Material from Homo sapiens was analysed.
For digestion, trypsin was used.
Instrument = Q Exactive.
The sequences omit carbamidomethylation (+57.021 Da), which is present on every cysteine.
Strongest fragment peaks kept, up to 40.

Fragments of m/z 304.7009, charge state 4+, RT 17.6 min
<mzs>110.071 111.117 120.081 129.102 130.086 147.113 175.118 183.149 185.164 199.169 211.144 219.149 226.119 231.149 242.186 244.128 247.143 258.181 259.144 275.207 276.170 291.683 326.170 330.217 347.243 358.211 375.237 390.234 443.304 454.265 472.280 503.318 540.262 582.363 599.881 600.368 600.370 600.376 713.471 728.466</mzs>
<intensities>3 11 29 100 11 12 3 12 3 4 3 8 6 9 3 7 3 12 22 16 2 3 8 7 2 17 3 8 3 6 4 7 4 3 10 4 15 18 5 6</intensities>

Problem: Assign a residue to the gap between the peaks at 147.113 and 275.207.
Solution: A gap of 128.094 fits lysine (K), residue mass 128.095.

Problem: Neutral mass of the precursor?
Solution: 1214.774 Da; that is (m/z − 1.00728) times 4.

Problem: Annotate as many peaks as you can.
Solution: 147.113 = y1, 275.207 = y2, 390.234 = y3, 503.318 = y4, 600.370 = y5, 728.466 = y6, 211.144 = y7⁴⁺, 276.170 = b2, 375.237 = b3, 713.471 = b6, 129.102 = y1-H2O, 130.086 = y1-NH3, 258.181 = y2-NH3, 582.363 = y5-H2O, 291.683 = y5-H2O²⁺, 259.144 = b2-NH3, 358.211 = b3-NH3, 347.243 = a3, 219.149 = internal FV-CO, 242.186 = internal IK, 244.128 = internal DK, 247.143 = internal FV, 326.170 = internal PID, 454.265 = internal KPID, 120.081 = immonium F

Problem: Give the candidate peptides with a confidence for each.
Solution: {"KFVIKPIDKK": "very strong, 99%"}